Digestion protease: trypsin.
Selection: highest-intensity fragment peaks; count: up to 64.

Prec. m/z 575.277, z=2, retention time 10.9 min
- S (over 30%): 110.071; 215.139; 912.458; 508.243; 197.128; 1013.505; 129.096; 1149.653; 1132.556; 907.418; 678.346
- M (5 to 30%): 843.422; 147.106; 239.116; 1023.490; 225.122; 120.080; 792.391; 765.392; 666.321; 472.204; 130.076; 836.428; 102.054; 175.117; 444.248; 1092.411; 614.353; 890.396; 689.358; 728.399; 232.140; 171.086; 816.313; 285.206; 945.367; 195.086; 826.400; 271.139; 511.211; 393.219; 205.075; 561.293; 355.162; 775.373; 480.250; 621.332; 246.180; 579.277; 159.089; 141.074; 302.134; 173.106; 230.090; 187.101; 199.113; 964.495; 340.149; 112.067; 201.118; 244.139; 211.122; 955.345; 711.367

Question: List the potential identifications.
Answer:
#1 ELDNGIDM(ox)VK	99%

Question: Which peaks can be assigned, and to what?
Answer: {"215.139": "a2", "508.243": "y4", "907.418": "y8", "678.346": "y6", "843.422": "y8-CH4SO", "225.122": "b2-H2O", "792.391": "y7", "472.204": "b4", "102.054": "a1", "444.248": "y4-CH4SO", "614.353": "y6-CH4SO", "890.396": "y8-NH3", "511.211": "b5-H2O", "393.219": "y3", "775.373": "y7-NH3", "621.332": "y5", "246.180": "y2", "340.149": "b3-H2O"}

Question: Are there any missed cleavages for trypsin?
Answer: No site was missed.

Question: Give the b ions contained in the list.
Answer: b4.

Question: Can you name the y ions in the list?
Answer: y2, y3, y4, y5, y6, y7 and y8.

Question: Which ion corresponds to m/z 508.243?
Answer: At m/z 508.243 the ion is y4, which denotes the last 4 residues (DMVK), charge 1+.